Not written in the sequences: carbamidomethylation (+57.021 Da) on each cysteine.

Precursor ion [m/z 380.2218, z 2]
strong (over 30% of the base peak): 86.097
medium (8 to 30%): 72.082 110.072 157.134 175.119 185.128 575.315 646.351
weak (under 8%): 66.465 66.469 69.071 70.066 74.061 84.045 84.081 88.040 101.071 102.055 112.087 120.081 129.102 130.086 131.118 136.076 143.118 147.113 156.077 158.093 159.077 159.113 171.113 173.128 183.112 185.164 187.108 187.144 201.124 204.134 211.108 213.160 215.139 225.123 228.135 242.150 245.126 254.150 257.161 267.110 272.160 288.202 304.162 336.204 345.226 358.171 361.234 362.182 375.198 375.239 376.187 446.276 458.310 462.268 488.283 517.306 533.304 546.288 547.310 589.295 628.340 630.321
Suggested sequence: IASIAER (99%)
PTMs: none
Calculated mass: 758.4287 Da
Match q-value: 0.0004
Protein: DEAD-box ATP-dependent RNA helicase RhpA (deaD, Q1D5I0)
Protein positions: 234-240
Measured neutral mass: 758.429 Da
Order not fixed by the main ion series: none
Peak identities:
* 175.119 = y1 +R
* 304.162 = y2 +E
* 375.198 = y3 +A
* 488.283 = y4 +I
* 575.315 = y5 +S
* 646.351 = y6 +A
* 185.128 = b2 +IA
* 272.160 = b3 +S
* 158.093 = y1-NH3
* 358.171 = y3-NH3
* 628.340 = y6-H2O
* 254.150 = b3-H2O
* 157.134 = a2
* 159.077 = internal-AS
* 173.128 = internal-SI-CO
* 183.112 = internal-SI-H2O
* 201.124 = internal-SI
* 84.045 = immonium E-H2O
* 86.097 = immonium L/I
* 102.055 = immonium E
* 112.087 = immonium R-NH3

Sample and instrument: The sample was taken from Myxococcus xanthus DK 1622. Experimental condition: strain: DK1622 derivative. For digestion, trypsin was used. Instrument = Q Exactive.